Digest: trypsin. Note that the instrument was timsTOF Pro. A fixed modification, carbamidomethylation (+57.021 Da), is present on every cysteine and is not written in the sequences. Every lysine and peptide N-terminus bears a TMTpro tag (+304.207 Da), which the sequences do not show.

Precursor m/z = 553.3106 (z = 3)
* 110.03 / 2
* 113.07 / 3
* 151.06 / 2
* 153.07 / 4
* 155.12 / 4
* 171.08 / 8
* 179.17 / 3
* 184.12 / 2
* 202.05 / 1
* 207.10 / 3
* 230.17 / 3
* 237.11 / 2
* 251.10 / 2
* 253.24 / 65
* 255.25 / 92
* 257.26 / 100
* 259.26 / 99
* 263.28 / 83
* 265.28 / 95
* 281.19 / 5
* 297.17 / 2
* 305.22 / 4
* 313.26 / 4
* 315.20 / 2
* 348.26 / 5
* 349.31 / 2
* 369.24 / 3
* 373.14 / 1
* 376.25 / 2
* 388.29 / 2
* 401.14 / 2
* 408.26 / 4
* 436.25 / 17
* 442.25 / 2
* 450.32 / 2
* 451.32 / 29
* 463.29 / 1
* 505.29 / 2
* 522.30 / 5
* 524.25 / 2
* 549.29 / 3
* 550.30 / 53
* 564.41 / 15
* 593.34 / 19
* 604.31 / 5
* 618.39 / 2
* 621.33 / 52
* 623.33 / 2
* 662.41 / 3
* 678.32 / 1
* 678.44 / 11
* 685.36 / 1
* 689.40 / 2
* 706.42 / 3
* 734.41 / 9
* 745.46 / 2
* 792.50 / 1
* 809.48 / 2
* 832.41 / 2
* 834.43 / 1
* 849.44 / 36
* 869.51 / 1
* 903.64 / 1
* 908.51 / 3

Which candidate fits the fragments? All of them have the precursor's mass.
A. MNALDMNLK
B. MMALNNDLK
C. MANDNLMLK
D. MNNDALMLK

Choice A, MNALDMNLK.

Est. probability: 99%
Peak assignments: y1 at 451.32, y2 at 564.41, y3 at 678.44, y4 at 809.48, b1 at 436.25, b2 at 550.30, b3 at 621.33, b4 at 734.41, b5 at 849.44, b3-17 at 604.31, b5-17 at 832.41, a1 at 408.26, a2 at 522.30, a3 at 593.34, a4 at 706.42